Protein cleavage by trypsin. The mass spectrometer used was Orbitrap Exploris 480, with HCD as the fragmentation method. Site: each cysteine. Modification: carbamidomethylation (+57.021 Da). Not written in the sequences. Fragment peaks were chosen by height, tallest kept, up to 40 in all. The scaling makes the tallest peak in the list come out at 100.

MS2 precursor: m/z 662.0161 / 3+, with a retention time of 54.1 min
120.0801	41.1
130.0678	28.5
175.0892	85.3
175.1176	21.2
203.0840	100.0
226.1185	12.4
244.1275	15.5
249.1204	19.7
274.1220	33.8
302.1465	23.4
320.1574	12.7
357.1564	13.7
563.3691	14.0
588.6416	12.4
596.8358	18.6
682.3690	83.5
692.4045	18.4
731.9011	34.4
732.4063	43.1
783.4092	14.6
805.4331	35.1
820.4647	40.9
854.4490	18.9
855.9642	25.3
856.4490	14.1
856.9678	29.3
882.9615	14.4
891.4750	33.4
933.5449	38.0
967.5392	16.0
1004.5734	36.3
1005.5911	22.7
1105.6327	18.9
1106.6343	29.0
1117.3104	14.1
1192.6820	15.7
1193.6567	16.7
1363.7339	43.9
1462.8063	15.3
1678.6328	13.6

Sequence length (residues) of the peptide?
A total of 18 residues.

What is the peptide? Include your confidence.
MAATFVGNSTAIQELFKR [very high, 99%]

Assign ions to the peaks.
b2 203.0840
a2 175.0892
y12^2 682.3690
y12 1363.7339
y13^2 isotope 732.4063
imm F 120.0801
y6 820.4647
y7 933.5449
y8 1004.5734
y14^2 805.4331
y13^2 731.9011
b3 274.1220
y16^2 891.4750
y15^2 855.9642
int(ATF-18) 302.1465
y1 175.1176
int(TF) 249.1204
y9 1105.6327
y10^2 596.8358
y5 692.4045
y10 1192.6820
int(AAT) 244.1275
y13 1462.8063
y16-17^2 882.9615
y4 563.3691
b4-18 357.1564
int(ATF) 320.1574
int(AAT-18) 226.1185

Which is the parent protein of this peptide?
Tubulin beta-2 chain (tbb-2, P52275), residues 363 to 380 (other genes whose proteins hold it: 2).

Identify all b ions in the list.
b2 and b3.